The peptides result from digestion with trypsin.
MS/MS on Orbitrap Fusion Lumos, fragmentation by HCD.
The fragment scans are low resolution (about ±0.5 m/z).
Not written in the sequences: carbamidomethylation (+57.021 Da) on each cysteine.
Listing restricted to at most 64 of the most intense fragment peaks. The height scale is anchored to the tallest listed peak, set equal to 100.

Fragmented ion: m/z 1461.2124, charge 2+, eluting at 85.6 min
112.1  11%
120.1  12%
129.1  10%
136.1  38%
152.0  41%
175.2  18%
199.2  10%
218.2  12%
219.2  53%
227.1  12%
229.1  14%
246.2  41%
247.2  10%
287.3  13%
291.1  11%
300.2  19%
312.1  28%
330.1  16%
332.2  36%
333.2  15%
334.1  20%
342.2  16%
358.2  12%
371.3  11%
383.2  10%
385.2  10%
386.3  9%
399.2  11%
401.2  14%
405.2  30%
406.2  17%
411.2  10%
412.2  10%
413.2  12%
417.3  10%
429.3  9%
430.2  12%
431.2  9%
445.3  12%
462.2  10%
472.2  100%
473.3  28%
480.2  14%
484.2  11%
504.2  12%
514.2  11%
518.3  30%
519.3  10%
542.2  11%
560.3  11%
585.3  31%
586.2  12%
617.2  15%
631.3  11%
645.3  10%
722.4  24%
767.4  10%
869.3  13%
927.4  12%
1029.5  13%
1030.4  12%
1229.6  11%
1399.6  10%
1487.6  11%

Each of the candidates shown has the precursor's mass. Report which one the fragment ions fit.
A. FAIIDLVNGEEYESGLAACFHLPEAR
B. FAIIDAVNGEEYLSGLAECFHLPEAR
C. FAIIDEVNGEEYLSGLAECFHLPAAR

B, peptide FAIIDAVNGEEYLSGLAECFHLPEAR.

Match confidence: 99%
Matched peaks:
136.1  imm(Y)
175.2  y1
219.2  b2
229.1  y2-NH3
246.2  y2
332.2  b3
358.2  y3-NH3
417.3  a4
445.3  b4
472.2  y4
473.3  y4 M+1
542.2  b5-H2O
560.3  b5
585.3  y5
586.2  y5 M+1
631.3  b6
722.4  y6
869.3  y7
1029.5  y8
1229.6  y10
1399.6  y12